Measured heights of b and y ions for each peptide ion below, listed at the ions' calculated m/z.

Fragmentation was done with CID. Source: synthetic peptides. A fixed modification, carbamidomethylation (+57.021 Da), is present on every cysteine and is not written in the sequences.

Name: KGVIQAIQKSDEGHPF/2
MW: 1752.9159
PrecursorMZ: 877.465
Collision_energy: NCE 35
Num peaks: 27
263.139 5 y2
398.276 4 b4
457.219 2 y4
526.335 5 b5
586.262 10 y5
597.372 5 b6
677.870 2 b13++
701.289 3 y6
710.456 11 b7
735.373 3 y13++
746.399 100 b14++
784.907 1 y14++
788.321 8 y7
794.926 14 b15++
813.418 14 y15++
838.515 8 b8
916.416 7 y8
966.609 14 b9
1044.474 6 y9
1053.641 1 b10
1157.559 7 y10
1168.668 20 b11
1228.596 8 y11
1297.711 7 b12
1354.733 6 b13
1356.654 4 y12
1491.791 15 b14

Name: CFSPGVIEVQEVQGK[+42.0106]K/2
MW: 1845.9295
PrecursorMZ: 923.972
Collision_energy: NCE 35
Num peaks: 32
308.106 5 b2
317.218 2 y2
374.240 8 y3
395.138 17 b3
502.298 10 y4
543.793 2 y9++
549.213 2 b5
601.367 8 y5
648.281 18 b6
649.869 1 y11++
726.906 100 y13++
730.409 17 y6
761.365 29 b7
770.422 38 y14++
843.957 1 y15++
850.919 2 b15++
858.468 23 y7
890.408 10 b8
957.536 21 y8
989.476 13 b9
1086.579 42 y9
1117.535 6 b10
1199.663 52 y10
1246.577 4 b11
1298.731 5 y11
1345.646 8 b12
1355.753 4 y12
1452.806 34 y13
1473.704 7 b13
1530.726 1 b14
1539.838 7 y14
1700.831 8 b15

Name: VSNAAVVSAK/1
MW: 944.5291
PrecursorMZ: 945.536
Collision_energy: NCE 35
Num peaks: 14
301.151 3 b3
305.182 21 y3
372.188 9 b4
404.250 100 y4
443.225 54 b5
503.319 53 y5
542.293 98 b6
574.356 30 y6
641.362 48 b7
645.393 20 y7
728.394 16 b8
759.436 23 y8
799.431 34 b9
846.468 8 y9

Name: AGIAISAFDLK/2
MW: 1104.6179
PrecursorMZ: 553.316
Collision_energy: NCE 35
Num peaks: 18
242.150 15 b3
260.197 7 y2
313.187 31 b4
375.224 9 y3
426.271 40 b5
489.287 15 y9++
513.303 12 b6
517.798 2 y10++
522.292 18 y4
584.340 7 b7
593.329 24 y5
680.361 100 y6
731.409 7 b8
793.445 54 y7
846.436 10 b9
864.483 45 y8
959.520 5 b10
977.567 1 y9

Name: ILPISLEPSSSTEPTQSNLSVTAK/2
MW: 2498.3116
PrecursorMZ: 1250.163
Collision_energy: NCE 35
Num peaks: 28
505.298 4 y5
524.344 1 b5
637.428 4 b6
732.425 2 y7
766.471 17 b7
819.457 6 y8
867.431 7 y17++
947.516 2 y9
950.556 1 b9
1032.011 7 y20++
1037.588 2 b10
1124.620 2 b11
1137.079 100 y22++
1145.616 49 y11
1193.621 2 y23++
1225.667 2 b12
1274.659 7 y12
1354.710 17 b13
1375.706 7 y13
1462.738 8 y14
1549.770 5 y15
1636.802 2 y16
1680.869 3 b16
1733.855 92 y17
1767.901 1 b17
1862.898 14 y18
1975.982 2 y19
1995.028 3 b19

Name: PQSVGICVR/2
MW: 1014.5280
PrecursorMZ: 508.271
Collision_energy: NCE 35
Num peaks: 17
175.119 3 y1
226.119 32 b2
274.187 2 y2
313.151 10 b3
395.716 3 y7++
412.219 7 b4
434.218 16 y3
459.745 4 y8++
469.241 3 b5
547.302 7 y4
582.325 4 b6
604.324 44 y5
703.392 19 y6
742.355 1 b7
790.424 100 y7
841.424 2 b8
918.483 6 y8

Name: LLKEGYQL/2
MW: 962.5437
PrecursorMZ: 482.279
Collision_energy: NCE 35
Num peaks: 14
227.175 29 b2
242.660 6 b4++
260.160 5 y2
352.703 2 b6++
355.270 4 b3
416.732 52 b7++
423.224 6 y3
425.737 6 y7++
541.334 4 b5
609.288 10 y5
704.398 17 b6
737.383 100 y6
832.456 21 b7
850.467 10 y7

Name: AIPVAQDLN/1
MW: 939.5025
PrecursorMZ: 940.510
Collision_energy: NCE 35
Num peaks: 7
452.287 1 b5
489.230 3 y4
560.267 8 y5
580.345 5 b6
695.372 12 b7
756.389 100 y7
808.456 44 b8

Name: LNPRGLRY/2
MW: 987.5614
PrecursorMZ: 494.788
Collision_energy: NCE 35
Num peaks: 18
182.081 16 y1
228.134 27 b2
254.648 7 y4++
269.658 3 b5++
325.187 2 b3
332.698 2 y5++
338.182 7 y2
381.224 100 y6++
404.251 74 b7++
438.246 14 y7++
451.266 7 y3
481.288 16 b4
508.288 37 y4
538.310 18 b5
651.394 20 b6
664.389 1 y5
761.442 5 y6
807.495 9 b7

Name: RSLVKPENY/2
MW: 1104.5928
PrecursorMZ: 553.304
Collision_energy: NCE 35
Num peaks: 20
182.081 2 y1
244.140 2 b2
296.124 13 y2
325.661 1 y5++
341.224 11 b6++
357.224 5 b3
405.745 14 b7++
425.167 2 y3
431.737 2 y7++
456.293 44 b4
462.767 11 b8++
522.219 60 y4
584.388 100 b5
650.314 12 y5
681.441 5 b6
749.383 2 y6
810.483 24 b7
862.467 5 y7
924.526 1 b8
949.499 3 y8